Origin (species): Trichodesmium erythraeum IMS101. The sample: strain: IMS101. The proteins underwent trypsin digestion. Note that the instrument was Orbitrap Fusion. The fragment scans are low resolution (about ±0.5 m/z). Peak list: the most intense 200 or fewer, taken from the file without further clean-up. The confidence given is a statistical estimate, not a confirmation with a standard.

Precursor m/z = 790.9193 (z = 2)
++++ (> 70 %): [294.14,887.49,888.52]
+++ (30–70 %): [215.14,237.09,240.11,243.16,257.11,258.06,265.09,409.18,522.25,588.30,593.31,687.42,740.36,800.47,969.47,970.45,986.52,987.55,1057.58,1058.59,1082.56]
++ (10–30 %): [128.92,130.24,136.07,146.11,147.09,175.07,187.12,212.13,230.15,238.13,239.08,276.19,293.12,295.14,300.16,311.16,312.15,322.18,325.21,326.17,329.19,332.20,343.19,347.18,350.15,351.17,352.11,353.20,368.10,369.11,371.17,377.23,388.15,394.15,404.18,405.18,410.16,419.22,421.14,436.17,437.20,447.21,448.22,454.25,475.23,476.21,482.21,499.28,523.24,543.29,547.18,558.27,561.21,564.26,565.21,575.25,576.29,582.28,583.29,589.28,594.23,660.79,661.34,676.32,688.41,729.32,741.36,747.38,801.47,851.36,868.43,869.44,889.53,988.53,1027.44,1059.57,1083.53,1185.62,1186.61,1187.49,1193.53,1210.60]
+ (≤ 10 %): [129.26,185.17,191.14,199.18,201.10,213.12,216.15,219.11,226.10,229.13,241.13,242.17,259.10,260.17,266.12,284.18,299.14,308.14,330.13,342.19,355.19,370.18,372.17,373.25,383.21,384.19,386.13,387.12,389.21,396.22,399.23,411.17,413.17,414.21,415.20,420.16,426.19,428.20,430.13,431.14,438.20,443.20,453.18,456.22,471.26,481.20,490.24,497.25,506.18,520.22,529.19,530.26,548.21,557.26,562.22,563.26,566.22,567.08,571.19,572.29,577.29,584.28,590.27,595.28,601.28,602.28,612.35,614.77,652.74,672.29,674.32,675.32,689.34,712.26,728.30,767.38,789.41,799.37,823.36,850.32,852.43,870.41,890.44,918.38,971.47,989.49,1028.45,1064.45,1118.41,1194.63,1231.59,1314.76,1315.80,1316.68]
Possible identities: {"IEQQLTQFALDFK": 0.99}
Monoisotopic mass: 1579.8246 Da | Mass error: -0.4 ppm | Cleavages seen: 11 of 12 | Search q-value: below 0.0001 | Source protein: Asp/Glu racemase (Tery_3123, Q10ZR9) | Protein positions: 195-207 | Measured neutral mass: 1579.824 Da | Order not fixed by the main ion series: I1-E2
Peak identities:
m/z 147.09: y_1
m/z 215.14: a_2
m/z 243.16: b_2
m/z 276.19: y_2-H2O
m/z 294.14: y_2
m/z 343.19: a_3
m/z 353.20: b_3-H2O
m/z 371.17: b_3
m/z 372.17: b_3 isotope
m/z 409.18: y_3
m/z 410.16: y_3 isotope
m/z 471.26: a_4
m/z 481.20: b_4-H2O
m/z 482.21: b_4-NH3
m/z 499.28: b_4
m/z 522.25: y_4
m/z 523.24: y_4 isotope
m/z 575.25: y_5-H2O
m/z 593.31: y_5
m/z 612.35: b_5
m/z 740.36: y_6
m/z 741.36: y_6 isotope
m/z 823.36: b_7-H2O
m/z 851.36: y_7-NH3
m/z 852.43: y_7-NH3 isotope
m/z 868.43: y_7
m/z 869.44: y_7 isotope
m/z 969.47: y_8
m/z 970.45: y_8 isotope
m/z 1082.56: y_9
m/z 1083.53: y_9 isotope
m/z 1210.60: y_10